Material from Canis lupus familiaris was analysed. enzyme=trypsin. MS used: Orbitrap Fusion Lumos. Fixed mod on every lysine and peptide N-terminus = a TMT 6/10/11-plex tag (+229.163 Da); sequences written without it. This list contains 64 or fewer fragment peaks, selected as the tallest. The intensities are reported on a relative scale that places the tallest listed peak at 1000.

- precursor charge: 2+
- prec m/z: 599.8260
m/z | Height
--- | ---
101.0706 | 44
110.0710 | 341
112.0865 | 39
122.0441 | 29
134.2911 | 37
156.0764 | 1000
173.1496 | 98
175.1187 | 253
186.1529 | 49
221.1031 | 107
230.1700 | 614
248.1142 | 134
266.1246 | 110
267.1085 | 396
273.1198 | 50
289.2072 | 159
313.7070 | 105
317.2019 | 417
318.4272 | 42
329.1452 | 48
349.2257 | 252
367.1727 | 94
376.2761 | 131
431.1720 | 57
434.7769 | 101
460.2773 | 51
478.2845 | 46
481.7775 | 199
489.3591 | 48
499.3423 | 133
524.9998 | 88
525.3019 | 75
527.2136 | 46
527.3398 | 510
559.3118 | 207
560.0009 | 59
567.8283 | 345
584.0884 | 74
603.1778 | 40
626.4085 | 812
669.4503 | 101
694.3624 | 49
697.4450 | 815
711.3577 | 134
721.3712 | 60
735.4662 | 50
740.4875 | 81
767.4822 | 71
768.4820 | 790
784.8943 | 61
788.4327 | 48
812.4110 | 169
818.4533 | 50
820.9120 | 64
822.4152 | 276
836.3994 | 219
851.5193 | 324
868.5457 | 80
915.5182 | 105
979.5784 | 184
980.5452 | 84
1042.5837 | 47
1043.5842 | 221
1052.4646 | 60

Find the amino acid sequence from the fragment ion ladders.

For precursor m/z 599.8260 and charge 2+: neutral mass 1197.637 Da.

Starting from a proton (1.007), the b series reads from the N-terminus:
b1 317.2019: +316.1946 = S with the terminal +229.16
b3 527.3398: +210.1379 = perhaps L/I + P (order unknown)
b4 626.4085: +99.0687 = V
b5 697.4450: +71.0365 = A
b6 768.4820: +71.0370 = A
b7 915.5182: +147.0362 = M(+15.99)
b8 1043.5842: +128.0660 = Q
MH+ minus water minus the last b ion: 137.05 = H

These steps get as far as S(210.1379 Da)VAAM[Oxidation]QH, leaving the gaps open.

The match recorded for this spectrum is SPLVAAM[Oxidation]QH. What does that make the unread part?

210.1379 = PL (calculated 210.137)
Total: 1197.638 Da calculated, 1197.637 Da from the precursor.

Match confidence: 0.99
Fragment assignments:
- 101.0706: Q immonium
- 110.0710: H immonium
- 156.0764: y1+
- 230.1700: whole tag
- 266.1246: y2-H2O+
- 267.1085: y2-NH3+
- 289.2072: a1+
- 317.2019: b1+
- 367.1727: y3-CH4SO+
- 431.1720: y3+
- 499.3423: a3+
- 527.3398: b3+
- 567.8283: prec-CH4SO++
- 626.4085: b4+
- 669.4503: a5+
- 697.4450: b5+
- 740.4875: a6+
- 768.4820: b6+
- 818.4533: y8-CH4SO+
- 851.5193: b7-CH4SO+
- 915.5182: b7+
- 979.5784: b8-CH4SO+
- 1043.5842: b8+